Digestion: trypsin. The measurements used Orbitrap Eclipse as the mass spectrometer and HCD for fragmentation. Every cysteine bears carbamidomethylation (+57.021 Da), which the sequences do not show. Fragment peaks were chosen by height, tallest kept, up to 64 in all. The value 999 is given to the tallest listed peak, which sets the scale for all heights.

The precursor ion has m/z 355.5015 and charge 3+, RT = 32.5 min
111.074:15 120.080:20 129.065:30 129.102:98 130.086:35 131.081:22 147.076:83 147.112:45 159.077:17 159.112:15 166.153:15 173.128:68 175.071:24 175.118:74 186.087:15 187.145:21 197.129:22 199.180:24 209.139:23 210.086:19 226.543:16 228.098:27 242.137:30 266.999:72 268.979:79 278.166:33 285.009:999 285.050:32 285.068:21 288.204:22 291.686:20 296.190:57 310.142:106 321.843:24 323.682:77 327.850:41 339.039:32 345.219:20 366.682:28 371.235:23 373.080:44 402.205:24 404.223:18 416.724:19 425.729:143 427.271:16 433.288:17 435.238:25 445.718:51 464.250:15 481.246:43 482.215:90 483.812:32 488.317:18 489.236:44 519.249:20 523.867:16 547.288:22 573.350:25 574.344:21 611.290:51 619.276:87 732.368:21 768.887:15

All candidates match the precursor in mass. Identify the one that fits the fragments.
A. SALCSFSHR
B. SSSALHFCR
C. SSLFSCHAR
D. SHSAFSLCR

B: SSSALHFCR. Tally of matched b and y ions: 3 for A, 10 for B, 4 for C and 2 for D.

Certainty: firm
Explained peaks:
310.142 y4^2
482.215 y3
619.276 y4
147.076 a2
175.118 y1
445.718 y7^2
489.236 y8^2
366.682 y5^2
402.205 y6^2
175.071 b2
732.368 y5
120.080 Imm-F